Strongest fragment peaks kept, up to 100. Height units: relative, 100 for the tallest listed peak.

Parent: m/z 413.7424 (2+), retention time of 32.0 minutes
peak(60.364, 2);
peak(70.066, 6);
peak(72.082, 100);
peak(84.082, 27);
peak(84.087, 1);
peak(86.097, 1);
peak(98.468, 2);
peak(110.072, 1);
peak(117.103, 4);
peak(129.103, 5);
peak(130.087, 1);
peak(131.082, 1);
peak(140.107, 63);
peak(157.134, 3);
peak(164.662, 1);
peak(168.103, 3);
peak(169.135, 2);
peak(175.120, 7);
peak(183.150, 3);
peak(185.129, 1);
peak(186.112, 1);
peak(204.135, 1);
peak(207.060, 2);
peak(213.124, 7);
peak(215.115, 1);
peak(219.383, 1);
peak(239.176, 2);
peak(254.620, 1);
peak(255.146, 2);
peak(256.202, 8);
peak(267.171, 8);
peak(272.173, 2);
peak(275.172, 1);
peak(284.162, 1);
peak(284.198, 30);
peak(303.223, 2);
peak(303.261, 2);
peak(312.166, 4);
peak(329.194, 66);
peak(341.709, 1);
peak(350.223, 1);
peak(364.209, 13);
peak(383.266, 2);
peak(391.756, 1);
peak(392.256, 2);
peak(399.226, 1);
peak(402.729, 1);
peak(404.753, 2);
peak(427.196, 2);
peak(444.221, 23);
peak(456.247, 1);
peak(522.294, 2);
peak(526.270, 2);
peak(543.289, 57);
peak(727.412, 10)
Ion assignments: 72.082 [immonium V], 329.194 [y3], 543.289 [y5], 284.198 [b2], 444.221 [y4], 364.209 [y6++], 727.412 [y6], 256.202 [a2], 267.171 [b2-NH3], 175.120 [y1], 70.066 [immonium P], 312.166 [y3-NH3], 427.196 [y4-NH3], 272.173 [y2], 383.266 [b3], 255.146 [y2-NH3], 399.226 [internal K(+56.03)VD], 456.247 [internal K(+56.03)VDG]
Match: VK(+56.03)VDGPR, 0.90
Chemical formula: C36H63N11O11 | Calculated monoisotopic mass: 825.4709 Da | Intensity explained: 69% | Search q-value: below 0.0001 | From protein: Serine/arginine-rich splicing factor 1 (SRSF1, Q07955) | Location: 192-198 | Protein's organism: Homo sapiens | Order not shown by the fragments: none

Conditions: The sample was taken from Homo sapiens. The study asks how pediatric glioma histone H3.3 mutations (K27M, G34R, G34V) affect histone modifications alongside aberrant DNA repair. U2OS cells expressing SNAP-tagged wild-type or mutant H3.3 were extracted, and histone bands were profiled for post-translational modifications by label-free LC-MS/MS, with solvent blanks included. Proteolysis was carried out with trypsin. Mass spectrometer: Q Exactive HF. Fragmentation method: HCD.